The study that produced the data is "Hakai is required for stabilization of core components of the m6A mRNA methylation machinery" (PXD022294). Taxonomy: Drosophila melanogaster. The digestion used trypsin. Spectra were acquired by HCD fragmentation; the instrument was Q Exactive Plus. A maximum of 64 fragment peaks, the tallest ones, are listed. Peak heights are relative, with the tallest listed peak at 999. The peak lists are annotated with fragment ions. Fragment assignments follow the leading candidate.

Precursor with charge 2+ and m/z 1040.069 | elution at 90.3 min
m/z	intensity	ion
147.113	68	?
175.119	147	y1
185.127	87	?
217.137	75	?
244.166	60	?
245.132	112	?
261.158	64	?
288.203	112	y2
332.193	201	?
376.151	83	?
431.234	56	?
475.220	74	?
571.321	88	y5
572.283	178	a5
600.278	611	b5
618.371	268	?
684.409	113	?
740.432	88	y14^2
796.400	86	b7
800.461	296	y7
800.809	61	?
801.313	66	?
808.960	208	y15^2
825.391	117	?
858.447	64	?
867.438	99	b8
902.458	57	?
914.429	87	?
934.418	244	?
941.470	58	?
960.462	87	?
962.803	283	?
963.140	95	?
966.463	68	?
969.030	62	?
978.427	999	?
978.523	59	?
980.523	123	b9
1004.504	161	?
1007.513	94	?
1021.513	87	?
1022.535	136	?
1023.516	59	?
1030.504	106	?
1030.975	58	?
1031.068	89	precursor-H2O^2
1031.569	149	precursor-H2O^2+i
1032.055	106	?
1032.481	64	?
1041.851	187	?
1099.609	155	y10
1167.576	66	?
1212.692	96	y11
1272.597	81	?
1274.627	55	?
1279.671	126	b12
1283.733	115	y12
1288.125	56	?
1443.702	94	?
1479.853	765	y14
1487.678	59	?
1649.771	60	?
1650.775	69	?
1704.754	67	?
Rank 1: LGYEHPVAIALDTKGPEIR
P(correct): 99%
Formula: C94H151N25O28; Monoisotopic mass: 2078.1160 Da; Intensity explained: 40%; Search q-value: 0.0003; Neutral mass: 2078.123 Da; Residues whose order the peaks leave open: L1-E4, P6-V7, A10-D12, T13-K14, G15-E17